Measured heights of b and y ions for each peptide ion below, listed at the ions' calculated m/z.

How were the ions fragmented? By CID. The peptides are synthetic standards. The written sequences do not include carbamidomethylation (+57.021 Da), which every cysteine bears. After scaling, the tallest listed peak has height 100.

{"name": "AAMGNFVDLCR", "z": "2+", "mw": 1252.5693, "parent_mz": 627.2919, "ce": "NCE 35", "data": [[274.122, 2.0, "b3"], [331.143, 3.0, "b4"], [335.150, 19.0, "y2"], [445.186, 8.0, "b5"], [448.234, 18.0, "y3"], [462.224, 1.0, "y7 2+"], [490.735, 1.0, "y8 2+"], [556.255, 100.0, "y9 2+"], [563.261, 71.0, "y4"], [592.255, 22.0, "b6"], [662.329, 85.0, "y5"], [691.323, 8.0, "b7"], [806.350, 9.0, "b8"], [809.397, 35.0, "y6"], [919.434, 7.0, "b9"], [923.440, 18.0, "y7"], [980.462, 42.0, "y8"], [1079.465, 5.0, "b10"], [1111.502, 7.0, "y9"]]}

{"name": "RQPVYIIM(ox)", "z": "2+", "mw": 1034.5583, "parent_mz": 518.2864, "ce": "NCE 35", "data": [[166.053, 44.0, "y1"], [279.137, 67.0, "y2"], [285.167, 14.0, "b2"], [379.221, 15.0, "b6 2+"], [392.221, 23.0, "y3"], [435.763, 26.0, "b7 2+"], [481.288, 15.0, "b4"], [555.285, 12.0, "y4"], [644.352, 33.0, "b5"], [751.406, 20.0, "y6"], [757.436, 92.0, "b6"], [870.520, 100.0, "b7"]]}

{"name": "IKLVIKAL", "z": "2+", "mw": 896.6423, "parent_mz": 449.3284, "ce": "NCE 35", "data": [[132.102, 1.0, "y1"], [203.139, 5.0, "y2"], [242.186, 40.0, "b2"], [284.215, 3.0, "b5 2+"], [331.234, 12.0, "y3"], [355.270, 11.0, "b3"], [383.781, 9.0, "b7 2+"], [392.786, 50.0, "y7 2+"], [444.318, 1.0, "y4"], [454.339, 8.0, "b4"], [543.386, 26.0, "y5"], [567.423, 7.0, "b5"], [656.471, 100.0, "y6"], [695.518, 8.0, "b6"], [766.555, 5.0, "b7"], [784.565, 7.0, "y7"]]}

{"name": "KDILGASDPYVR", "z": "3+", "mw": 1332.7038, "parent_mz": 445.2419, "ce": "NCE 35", "data": [[175.119, 4.0, "y1"], [235.652, 1.0, "b4 2+"], [244.129, 2.0, "b2"], [267.655, 100.0, "y4 2+"], [274.187, 7.0, "y2"], [299.682, 9.0, "b6 2+"], [325.169, 21.0, "y5 2+"], [343.198, 16.0, "b7 2+"], [357.213, 6.0, "b3"], [368.685, 20.0, "y6 2+"], [400.711, 80.0, "b8 2+"], [404.203, 2.0, "y7 2+"], [432.714, 29.0, "y8 2+"], [437.251, 13.0, "y3"], [470.297, 19.0, "b4"], [489.256, 4.0, "y9 2+"], [527.319, 9.0, "b5"], [530.769, 2.0, "b10 2+"], [534.303, 92.0, "y4"], [545.798, 7.0, "y10 2+"], [580.303, 4.0, "b11 2+"], [598.356, 27.0, "b6"], [603.312, 7.0, "y11 2+"], [649.330, 14.0, "y5"], [685.388, 9.0, "b7"], [736.362, 4.0, "y6"], [800.415, 30.0, "b8"]]}

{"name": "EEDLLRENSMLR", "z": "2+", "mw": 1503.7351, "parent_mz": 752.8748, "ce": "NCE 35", "data": [[259.092, 1.1, "b2"], [288.203, 1.1, "y2"], [374.119, 7.4, "b3"], [375.184, 3.2, "y6 2+"], [419.243, 2.1, "y3"], [443.219, 3.2, "b7 2+"], [453.235, 2.1, "y7 2+"], [487.203, 2.1, "b4"], [506.276, 8.4, "y4"], [509.777, 3.2, "y8 2+"], [543.757, 2.1, "b9 2+"], [566.319, 100.0, "y9 2+"], [600.288, 1.1, "b5"], [609.277, 1.1, "b10 2+"], [620.318, 20.0, "y5"], [623.832, 38.9, "y10 2+"], [665.819, 3.2, "b11 2+"], [688.354, 45.3, "y11 2+"], [885.431, 6.3, "b7"], [905.462, 2.1, "y7"], [999.474, 3.2, "b8"], [1086.506, 2.1, "b9"], [1217.547, 5.3, "b10"], [1330.631, 10.5, "b11"], [1375.700, 2.1, "y11"]]}

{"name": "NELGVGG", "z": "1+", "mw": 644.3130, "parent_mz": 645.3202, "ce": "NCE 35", "data": [[244.093, 8.0, "b2"], [289.151, 1.0, "y4"], [357.177, 15.0, "b3"], [402.235, 13.0, "y5"], [414.198, 30.0, "b4"], [513.267, 100.0, "b5"], [531.277, 1.0, "y6"], [570.288, 24.0, "b6"]]}

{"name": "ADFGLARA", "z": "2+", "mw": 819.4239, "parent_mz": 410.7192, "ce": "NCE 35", "data": [[187.071, 12.0, "b2"], [246.156, 6.0, "y2"], [317.193, 100.0, "y3"], [334.140, 11.0, "b3"], [366.195, 18.0, "b7 2+"], [375.201, 2.0, "y7 2+"], [391.161, 7.0, "b4"], [430.277, 17.0, "y4"], [487.299, 41.0, "y5"], [504.245, 20.0, "b5"], [575.282, 3.0, "b6"], [634.367, 33.0, "y6"], [731.383, 3.0, "b7"], [749.394, 1.0, "y7"]]}

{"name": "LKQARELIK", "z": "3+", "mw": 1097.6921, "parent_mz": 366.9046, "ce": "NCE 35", "data": [[130.602, 9.0, "y2 2+"], [147.113, 12.0, "y1"], [185.626, 5.0, "b3 2+"], [242.186, 7.0, "b2"], [260.197, 2.0, "y2"], [299.195, 2.0, "b5 2+"], [329.716, 7.0, "y5 2+"], [373.281, 2.0, "y3"], [420.259, 60.0, "b7 2+"], [429.264, 88.0, "y7 2+"], [441.282, 2.0, "b4"], [476.801, 26.0, "b8 2+"], [493.311, 100.0, "y8 2+"], [502.324, 2.0, "y4"], [726.426, 1.0, "b6"], [729.462, 2.0, "y6"], [839.510, 4.0, "b7"]]}

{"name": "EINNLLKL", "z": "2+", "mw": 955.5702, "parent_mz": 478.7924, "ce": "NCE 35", "data": [[243.134, 14.1, "b2"], [243.686, 1.2, "y4 2+"], [260.197, 100.0, "y2"], [357.177, 2.4, "b3"], [357.729, 5.9, "y6 2+"], [373.281, 30.6, "y3"], [413.245, 57.7, "b7 2+"], [414.271, 20.0, "y7 2+"], [471.220, 1.2, "b4"], [486.365, 10.6, "y4"], [584.304, 7.1, "b5"], [600.408, 7.1, "y5"], [697.388, 31.8, "b6"], [714.451, 25.9, "y6"], [825.483, 55.3, "b7"]]}

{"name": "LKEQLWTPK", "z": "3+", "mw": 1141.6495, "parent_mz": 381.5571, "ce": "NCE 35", "data": [[147.113, 23.0, "y1"], [173.110, 5.4, "y3 2+"], [186.118, 2.7, "b3 2+"], [242.186, 12.2, "b2"], [244.166, 21.6, "y2"], [250.147, 5.4, "b4 2+"], [266.150, 31.1, "y4 2+"], [306.689, 44.6, "b5 2+"], [322.692, 16.2, "y5 2+"], [345.213, 82.4, "y3"], [371.229, 13.5, "b3"], [386.721, 6.8, "y6 2+"], [399.729, 35.1, "b6 2+"], [450.253, 5.4, "b7 2+"], [451.243, 24.3, "y7 2+"], [498.779, 60.8, "b8 2+"], [499.287, 32.4, "b4"], [515.290, 86.5, "y8 2+"], [531.293, 100.0, "y4"], [612.372, 23.0, "b5"], [644.377, 6.8, "y5"]]}

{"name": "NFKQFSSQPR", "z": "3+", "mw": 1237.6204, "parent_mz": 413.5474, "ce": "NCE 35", "data": [[262.119, 28.6, "b2"], [272.172, 57.1, "y2"], [376.690, 71.4, "b6 2+"], [400.230, 28.6, "y3"], [484.235, 28.6, "b8 2+"], [487.262, 100.0, "y4"], [489.262, 100.0, "y8 2+"], [562.796, 42.8, "y9 2+"], [574.294, 28.6, "y5"]]}

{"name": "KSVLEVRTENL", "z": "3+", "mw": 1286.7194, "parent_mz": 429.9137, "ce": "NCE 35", "data": [[132.102, 2.0, "y1"], [246.145, 1.0, "y2"], [279.168, 3.0, "b5 2+"], [315.203, 1.0, "b3"], [328.703, 2.0, "b6 2+"], [406.753, 4.0, "b7 2+"], [457.277, 2.0, "b8 2+"], [521.798, 11.0, "b9 2+"], [557.329, 3.0, "b5"], [578.820, 100.0, "b10 2+"], [580.320, 30.0, "y10 2+"]]}